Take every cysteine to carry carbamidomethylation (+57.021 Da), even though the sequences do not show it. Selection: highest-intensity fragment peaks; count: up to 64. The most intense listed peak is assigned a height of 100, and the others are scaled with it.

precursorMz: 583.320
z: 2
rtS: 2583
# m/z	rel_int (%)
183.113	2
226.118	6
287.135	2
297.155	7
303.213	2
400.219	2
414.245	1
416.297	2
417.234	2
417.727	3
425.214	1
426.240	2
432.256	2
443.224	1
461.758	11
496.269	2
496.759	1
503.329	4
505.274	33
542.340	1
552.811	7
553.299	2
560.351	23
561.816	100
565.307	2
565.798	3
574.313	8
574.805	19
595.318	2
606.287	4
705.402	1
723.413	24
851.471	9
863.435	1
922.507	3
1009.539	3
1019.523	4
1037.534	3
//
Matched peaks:
b2-H2O 226.12
internal SAQ 287.14
b3-H2O 297.16
y2 303.21
internal GSLR 414.25
y3 416.30
y7-H2O^2 417.23
y7-NH3^2 417.73
b4-H2O 425.21
y7^2 426.24
b4 443.22
y8^2 461.76
y9-H2O^2 496.27
y9-NH3^2 496.76
y4 503.33
y9^2 505.27
y5-H2O 542.34
y5 560.35
prec-H2O^2 574.31
prec-NH3^2 574.81
b5 606.29
y6-H2O 705.40
y6 723.41
y7 851.47
y8 922.51
y9 1009.54
b9 1019.52
Possible identities:
1) (carb)-LSAQYGSLRK (90%)
Chemical formula: C50H84N16O16
Neutral mass: 1164.625 Da

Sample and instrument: The proteins underwent trypsin digestion. Recorded with CID fragmentation (instrument: LTQ Orbitrap).